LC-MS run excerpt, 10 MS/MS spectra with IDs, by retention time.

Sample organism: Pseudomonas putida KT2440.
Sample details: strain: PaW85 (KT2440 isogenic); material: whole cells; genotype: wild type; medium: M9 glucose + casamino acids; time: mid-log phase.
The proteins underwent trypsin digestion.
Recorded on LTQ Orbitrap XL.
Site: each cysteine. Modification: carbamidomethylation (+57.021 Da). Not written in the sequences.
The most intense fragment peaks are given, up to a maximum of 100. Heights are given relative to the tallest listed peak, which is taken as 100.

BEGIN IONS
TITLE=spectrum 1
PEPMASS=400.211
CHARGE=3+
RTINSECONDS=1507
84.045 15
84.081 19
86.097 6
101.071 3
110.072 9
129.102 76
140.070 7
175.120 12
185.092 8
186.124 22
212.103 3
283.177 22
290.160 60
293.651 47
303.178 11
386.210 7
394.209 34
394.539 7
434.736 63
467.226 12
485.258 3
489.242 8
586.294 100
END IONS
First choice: QTTPGKPGEQR [almost certain]
Formula: C49H83N17O18
Explained intensity: 81%
Bond coverage: 7 of 10
From protein: GTPase Obg (obg, Q88Q08)
Protein's organism: Pseudomonas putida
Explained peaks:
mz,ion
586.29,y5+
434.74,y8++
290.16,y8+++
293.65,y5++
394.21,precursor-H2O+++
283.18,int(PGK)
186.12,int(GK)
84.08,K-NH3 immonium
84.05,E-H2O immonium
175.12,y1+
467.23,b5-H2O+
303.18,y2+
489.24,y4+
394.54,precursor-NH3+++
386.21,y7++
485.26,y9++
101.07,a1+
212.10,b2-H2O+

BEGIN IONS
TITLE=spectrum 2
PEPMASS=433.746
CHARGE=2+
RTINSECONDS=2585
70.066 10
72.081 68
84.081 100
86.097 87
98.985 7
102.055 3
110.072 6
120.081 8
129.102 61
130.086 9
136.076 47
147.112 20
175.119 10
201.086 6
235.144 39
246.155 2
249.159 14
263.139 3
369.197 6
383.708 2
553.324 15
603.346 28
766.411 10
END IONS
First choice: EAIALHGR [highly likely]
Formula: C37H63N13O11
Explained intensity: 24%
Bond coverage: 4 of 7
From protein: Flagellar biosynthesis protein FlgN (PP_4396, Q88EQ7)
Protein's organism: Pseudomonas putida
Explained peaks:
mz,ion
86.10,L/I immonium
553.32,y5+
175.12,y1+
110.07,H immonium
201.09,b2+
369.20,y3+
102.06,a1+

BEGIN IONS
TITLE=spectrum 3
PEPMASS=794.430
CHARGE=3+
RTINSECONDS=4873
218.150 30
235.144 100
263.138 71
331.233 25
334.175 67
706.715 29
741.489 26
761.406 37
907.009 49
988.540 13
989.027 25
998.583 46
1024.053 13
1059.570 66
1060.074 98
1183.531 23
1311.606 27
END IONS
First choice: VYAAYHQAVNHKEQPTVILAK at M+1 [highly likely]
Formula: C109H170N30O30
Explained intensity: 85%
Bond coverage: 8 of 20
Explained peaks:
mz,ion
235.14,a2+
1060.07,y19++ iso1
263.14,b2+
334.18,b3+
1059.57,y19++
907.01,y16++
998.58,y9+
218.15,y2+
706.72,y19+++
741.49,y7+
331.23,y3+
988.54,y17++
1024.05,y18++

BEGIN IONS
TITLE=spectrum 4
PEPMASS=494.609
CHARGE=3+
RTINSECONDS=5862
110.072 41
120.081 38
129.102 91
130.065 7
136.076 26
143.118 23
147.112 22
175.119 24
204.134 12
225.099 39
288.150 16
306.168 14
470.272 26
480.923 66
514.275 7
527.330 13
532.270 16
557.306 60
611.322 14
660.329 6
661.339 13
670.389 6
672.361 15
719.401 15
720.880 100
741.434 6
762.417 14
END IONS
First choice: AQANAATLAISPTPR [highly likely]
Formula: C63H108N20O21
Explained intensity: 17%
Bond coverage: 5 of 14
From protein: Uncharacterized protein (PP_1961, Q88LH1)
Protein's organism: Pseudomonas putida
Explained peaks:
mz,ion
557.31,y5+
470.27,y4+
175.12,y1+
670.39,y6+
741.43,y7+

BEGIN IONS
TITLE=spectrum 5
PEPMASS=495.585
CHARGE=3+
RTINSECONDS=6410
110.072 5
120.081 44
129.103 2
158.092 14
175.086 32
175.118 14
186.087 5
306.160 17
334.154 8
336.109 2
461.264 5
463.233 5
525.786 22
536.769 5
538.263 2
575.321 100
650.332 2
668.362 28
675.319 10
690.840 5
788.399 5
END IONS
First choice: NANLFHLHYAER [almost certain]
Formula: C67H97N21O18
Explained intensity: 34%
Bond coverage: 7 of 11
From protein: Inner membrane peptidase (sohB, Q88G04)
Protein's organism: Pseudomonas putida
Explained peaks:
mz,ion
120.08,F immonium
158.09,a2+
175.12,y1+
675.32,y5+
788.40,y6+
536.77,y8++
186.09,b2+
463.23,y7++
110.07,H immonium
538.26,y4+
650.33,y10++

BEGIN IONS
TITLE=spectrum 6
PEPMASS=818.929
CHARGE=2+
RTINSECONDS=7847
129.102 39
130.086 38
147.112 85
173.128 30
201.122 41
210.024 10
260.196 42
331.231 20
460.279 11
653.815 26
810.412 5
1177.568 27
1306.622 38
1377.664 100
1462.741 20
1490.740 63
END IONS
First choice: SLINEYRATEEAIK [highly likely]
Formula: C71H117N19O25
Explained intensity: 94%
Bond coverage: 5 of 13
From protein: Transcriptional regulator MvaT, P16 subunit (PP_1366, Q88N50)
Protein's organism: Pseudomonas putida
Explained peaks:
mz,ion
1377.66,b12+
147.11,y1+
1490.74,b13+
260.20,y2+
201.12,b2+
129.10,y1-H2O+
1306.62,b11+
130.09,y1-NH3+
173.13,a2+
653.82,b11++
331.23,y3+
1462.74,a13+
460.28,y4+
810.41,precursor-NH3++

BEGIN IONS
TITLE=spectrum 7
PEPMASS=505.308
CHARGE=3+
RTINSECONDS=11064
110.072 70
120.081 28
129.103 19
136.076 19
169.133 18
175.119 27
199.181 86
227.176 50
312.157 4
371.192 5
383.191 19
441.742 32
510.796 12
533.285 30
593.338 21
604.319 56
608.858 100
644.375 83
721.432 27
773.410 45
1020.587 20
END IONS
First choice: ILAPVDAIKFSLAR [highly likely]
Formula: C71H120N18O18
Explained intensity: 62%
Bond coverage: 6 of 13
From protein: Isocitrate dehydrogenase [NADP] (idh, Q88FS1)
Protein's organism: Pseudomonas putida
Explained peaks:
mz,ion
608.86,y11++
199.18,a2+
644.38,y12++
227.18,b2+
120.08,F immonium
175.12,y1+
721.43,y6+
593.34,y5+
1020.59,y9+
383.19,int(APVD)
510.80,y9++
312.16,int(PVD)

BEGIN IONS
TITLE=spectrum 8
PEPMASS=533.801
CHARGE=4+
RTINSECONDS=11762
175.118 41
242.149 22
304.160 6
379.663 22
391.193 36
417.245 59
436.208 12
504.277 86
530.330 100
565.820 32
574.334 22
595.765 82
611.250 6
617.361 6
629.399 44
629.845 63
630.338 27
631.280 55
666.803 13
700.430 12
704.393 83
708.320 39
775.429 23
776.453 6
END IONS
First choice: IQAKDHPGVLAQVASILSER [almost certain]
Formula: C93H158N28O29
Explained intensity: 44%
Bond coverage: 10 of 19
From protein: Homoserine dehydrogenase (hom, Q88MU8)
Protein's organism: Pseudomonas putida
Explained peaks:
mz,ion
504.28,y4+
704.39,y6+
629.85,b12++
175.12,y1+
391.19,y3+
565.82,b11++
775.43,y7+
242.15,b2+
304.16,y2+
617.36,y5+
Likely interfering peptide: DRDSHFIFGDAATAVLLER, charge 4, m/z 534.02; its peaks: y3+ 417.25, y4+ 530.33, b5+ 611.25, y5+ 629.40, y6+ 700.43

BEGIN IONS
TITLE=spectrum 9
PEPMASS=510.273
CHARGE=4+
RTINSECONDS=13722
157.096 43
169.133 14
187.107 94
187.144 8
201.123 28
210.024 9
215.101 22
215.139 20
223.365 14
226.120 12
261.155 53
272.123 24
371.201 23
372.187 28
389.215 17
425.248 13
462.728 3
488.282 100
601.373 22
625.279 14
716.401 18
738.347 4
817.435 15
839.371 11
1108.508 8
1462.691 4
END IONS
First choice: GVDVLEMHNLLTDIVQNK [highly likely]
Formula: C88H148N24O29S
Explained intensity: 79%
Bond coverage: 8 of 17
From protein: Arginine deiminase (arcA, Q88P52)
Protein's organism: Pseudomonas putida
Explained peaks:
mz,ion
488.28,y4+
187.11,int(VD-CO)
261.16,y2+
157.10,b2+
372.19,y3-NH3+
272.12,b3+
371.20,y3-H2O+
601.37,y5+
215.10,int(VD)
215.14,int(LT)
716.40,y6+
389.22,y3+
817.44,y7+
187.14,int(LT-CO)

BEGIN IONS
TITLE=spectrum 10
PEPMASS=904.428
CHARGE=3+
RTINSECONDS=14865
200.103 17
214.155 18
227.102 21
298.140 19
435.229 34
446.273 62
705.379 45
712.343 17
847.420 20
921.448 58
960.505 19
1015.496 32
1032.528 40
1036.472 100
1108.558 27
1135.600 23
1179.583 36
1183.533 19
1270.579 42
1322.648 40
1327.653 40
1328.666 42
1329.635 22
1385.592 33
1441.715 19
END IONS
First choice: QLMIRDFGAFFDSFDSECVGITR [highly likely]
Formula: C120H179N31O37S2
Explained intensity: 62%
Bond coverage: 9 of 22
From protein: Uncharacterized protein (PP_5495, A0A140FW50)
Protein's organism: Pseudomonas putida
Explained peaks:
mz,ion
1036.47,y9+
446.27,y4+
921.45,y8+
705.38,y6+
1270.58,y11+
1032.53,b9+
1179.58,b10+
1385.59,y12+
1015.50,b9-NH3+
1183.53,y10+
1441.72,b12+
214.16,a2+
712.34,b12-H2O++